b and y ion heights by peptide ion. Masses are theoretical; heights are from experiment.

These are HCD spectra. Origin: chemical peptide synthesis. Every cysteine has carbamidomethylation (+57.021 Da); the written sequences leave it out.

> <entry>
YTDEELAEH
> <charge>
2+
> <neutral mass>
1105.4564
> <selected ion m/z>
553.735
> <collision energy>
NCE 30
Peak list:
  [156.0768, 68] y1
  [265.1183, 41] b2
  [285.1194, 25] y2
  [356.1565, 35] y3
  [380.1452, 9] b3
  [469.2405, 32] y4
  [472.2038, 4] y8²⁺
  [598.2831, 20] y5
  [727.3257, 25] y6
  [842.3527, 100] y7
  [943.4003, 43] y8

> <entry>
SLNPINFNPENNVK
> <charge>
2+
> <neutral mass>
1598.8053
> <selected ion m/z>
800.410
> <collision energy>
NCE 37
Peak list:
  [147.1128, 13] y1
  [201.1234, 50] b2
  [246.1812, 6] y2
  [315.1663, 18] b3
  [360.2242, 13] y3
  [412.2191, 9] b4
  [474.2671, 26] y4
  [525.3031, 1] b5
  [603.3097, 6] y5
  [643.3304, 4] y11²⁺
  [700.3624, 100] y6
  [814.4053, 25] y7
  [961.4738, 18] y8
  [1075.5167, 28] y9
  [1188.6007, 6] y10
  [1285.6536, 11] y11

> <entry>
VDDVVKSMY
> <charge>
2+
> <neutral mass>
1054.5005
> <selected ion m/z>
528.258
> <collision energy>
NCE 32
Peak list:
  [182.0812, 38] y1
  [215.1026, 66] b2
  [313.1216, 5] y2
  [330.1296, 100] b3
  [400.1537, 4] y3
  [429.1980, 34] b4
  [528.2487, 66] y4
  [627.3171, 47] y5
  [656.3614, 1] b6
  [726.3855, 13] y6
  [743.3934, 10] b7
  [841.4124, 25] y7
  [874.4339, 3] b8
  [956.4393, 23] y8

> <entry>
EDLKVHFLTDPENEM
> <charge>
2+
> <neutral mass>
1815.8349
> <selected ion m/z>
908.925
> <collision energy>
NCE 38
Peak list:
  [150.0583, 50] y1
  [245.0768, 100] b2
  [279.1009, 20] y2
  [358.1609, 27] b3
  [393.1439, 48] y3
  [435.2294, 15] b7²⁺
  [486.2558, 18] b4
  [585.3243, 70] b5
  [599.8088, 49] b10²⁺
  [619.2392, 60] y5
  [722.3832, 57] b6
  [869.4516, 46] b7
  [982.5356, 43] b8
  [1083.5834, 18] b9
  [1198.6102, 73] b10
  [1424.7056, 13] b12